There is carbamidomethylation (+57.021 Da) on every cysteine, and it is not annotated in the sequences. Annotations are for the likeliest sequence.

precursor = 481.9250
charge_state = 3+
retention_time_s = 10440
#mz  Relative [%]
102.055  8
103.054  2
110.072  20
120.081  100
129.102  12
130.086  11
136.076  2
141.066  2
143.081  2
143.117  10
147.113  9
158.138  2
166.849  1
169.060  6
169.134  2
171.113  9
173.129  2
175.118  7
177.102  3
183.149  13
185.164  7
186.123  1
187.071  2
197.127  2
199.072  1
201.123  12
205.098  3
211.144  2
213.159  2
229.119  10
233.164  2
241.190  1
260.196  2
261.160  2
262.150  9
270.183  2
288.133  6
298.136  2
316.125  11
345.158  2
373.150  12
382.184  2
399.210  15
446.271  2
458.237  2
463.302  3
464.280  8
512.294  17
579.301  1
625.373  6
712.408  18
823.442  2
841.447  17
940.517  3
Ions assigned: y1+ at 175.118, y2+ at 262.150, y3+ at 399.210, y4+ at 512.294, y5+ at 625.373, y6+ at 712.408, y7+ at 841.447, y8+ at 940.517, b2+ at 187.071, y3-NH3+ at 382.184, y7-H2O+ at 823.442, b2-H2O+ at 169.060, b3-H2O+ at 316.125, b4-H2O+ at 373.150, a1+ at 102.055, int(GL-CO) at 143.117, int(GL) at 171.113, int(SI-CO) at 173.129, int(GF-CO) at 177.102, int(LV-CO) at 185.164, int(SI) at 201.123, int(GF) at 205.098, int(LV) at 213.159, int(VE) at 229.119, int(GLV) at 270.183, imm(H) at 110.072, imm(F) at 120.081
Candidates, best first:
  EGFGLVESILHSR (prob. 99%)
PTMs: none; Elemental formula: C64H102N18O20; Matched intensity: 77%; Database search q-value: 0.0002; Source protein: NADPH:adrenodoxin oxidoreductase, mitochondrial (FADS6, H0ZEV3)

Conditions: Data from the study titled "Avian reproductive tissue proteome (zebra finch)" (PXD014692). Species: Taeniopygia guttata. The study characterises the germline-restricted chromosome (GRC) of the zebra finch and tests whether GRC-linked gene paralogs are translated. Testes from seven males and ovaries from two females were analysed by gel-fractionated shotgun proteomics, searching for peptides specific to GRC-linked versus autosomal paralogs. Sample conditions: run type: fraction series; extract: RIPA buffer protein extract, SDS-PAGE in-gel tryptic digest. Proteins were subjected to digestion with trypsin. The instrument was Q Exactive, and the fragmentation method was HCD.